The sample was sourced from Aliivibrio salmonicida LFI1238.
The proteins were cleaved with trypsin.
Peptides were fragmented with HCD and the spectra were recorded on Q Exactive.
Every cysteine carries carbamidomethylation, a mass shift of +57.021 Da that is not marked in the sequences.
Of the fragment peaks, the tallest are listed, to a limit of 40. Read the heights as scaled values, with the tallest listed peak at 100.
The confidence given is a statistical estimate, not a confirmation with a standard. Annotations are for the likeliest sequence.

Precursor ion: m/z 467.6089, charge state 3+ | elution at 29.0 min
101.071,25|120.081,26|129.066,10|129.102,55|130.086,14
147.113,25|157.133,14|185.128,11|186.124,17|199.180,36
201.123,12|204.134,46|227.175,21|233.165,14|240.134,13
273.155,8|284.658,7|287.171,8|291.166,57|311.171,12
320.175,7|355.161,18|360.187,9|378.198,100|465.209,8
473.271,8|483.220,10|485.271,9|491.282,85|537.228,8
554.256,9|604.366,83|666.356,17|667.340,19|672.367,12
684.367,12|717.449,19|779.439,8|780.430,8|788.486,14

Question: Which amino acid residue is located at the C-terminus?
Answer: Lysine [K].

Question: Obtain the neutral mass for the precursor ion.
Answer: Taking the proton mass 1.00728 off the m/z and then multiplying by 3 gives 1399.805 Da.

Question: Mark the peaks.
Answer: 147.11 [y1], 204.13 [y2], 291.17 [y3], 378.20 [y4], 491.28 [y5], 604.37 [y6], 717.45 [y7], 788.49 [y8], 485.27 [b4], 684.37 [b6], 129.10 [y1-H2O], 130.09 [y1-NH3], 186.12 [y2-H2O], 273.16 [y3-H2O], 360.19 [y4-H2O], 473.27 [y5-H2O], 240.13 [b2-NH3], 120.08 [b2-H2O^2], 355.16 [b3-NH3], 666.36 [b6-H2O], 667.34 [b6-NH3], 779.44 [b7-H2O], 780.43 [b7-NH3], 101.07 [a1], 157.13 [internal AL-CO], 185.13 [internal AL], 199.18 [internal LL-CO], 201.12 [internal LS], 227.18 [internal LL]

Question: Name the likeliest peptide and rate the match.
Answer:
#1 QKDLQALLLSSGK (99%)

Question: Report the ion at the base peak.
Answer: m/z: 378.198 | Ion: y4 | Description: the last 4 residues (SSGK), charge 1+

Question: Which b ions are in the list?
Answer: b4 and b6.